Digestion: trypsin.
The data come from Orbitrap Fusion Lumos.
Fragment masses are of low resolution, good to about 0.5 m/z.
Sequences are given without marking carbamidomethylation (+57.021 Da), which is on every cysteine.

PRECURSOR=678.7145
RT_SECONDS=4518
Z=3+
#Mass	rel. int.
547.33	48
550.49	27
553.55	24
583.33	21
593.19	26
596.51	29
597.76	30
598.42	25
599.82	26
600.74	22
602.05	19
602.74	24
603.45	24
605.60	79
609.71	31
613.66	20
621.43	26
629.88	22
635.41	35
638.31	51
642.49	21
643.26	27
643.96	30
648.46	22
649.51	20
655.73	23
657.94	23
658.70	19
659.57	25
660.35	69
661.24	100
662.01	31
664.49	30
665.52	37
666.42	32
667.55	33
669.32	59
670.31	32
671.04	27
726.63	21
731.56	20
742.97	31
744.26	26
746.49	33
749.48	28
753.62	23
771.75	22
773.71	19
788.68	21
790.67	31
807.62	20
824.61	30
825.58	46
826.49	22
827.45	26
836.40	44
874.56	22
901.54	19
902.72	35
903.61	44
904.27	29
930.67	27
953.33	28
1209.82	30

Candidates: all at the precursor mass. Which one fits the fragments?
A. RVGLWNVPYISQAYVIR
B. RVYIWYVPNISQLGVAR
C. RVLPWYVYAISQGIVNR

Selected: A, RVGLWNVPYISQAYVIR.

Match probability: 0.99
Peak identities:
* 550.49 = y4
* 603.45 = y5-H2O
* 605.60 = y10²⁺
* 621.43 = y5
* 726.63 = b6
* 731.56 = y6-H2O
* 742.97 = b13²⁺
* 749.48 = y6
* 807.62 = b7-H2O
* 824.61 = b14²⁺
* 825.58 = b7
* 826.49 = b7+i
* 836.40 = y7
* 930.67 = b16²⁺ or y16-H2O²⁺
* 1209.82 = y10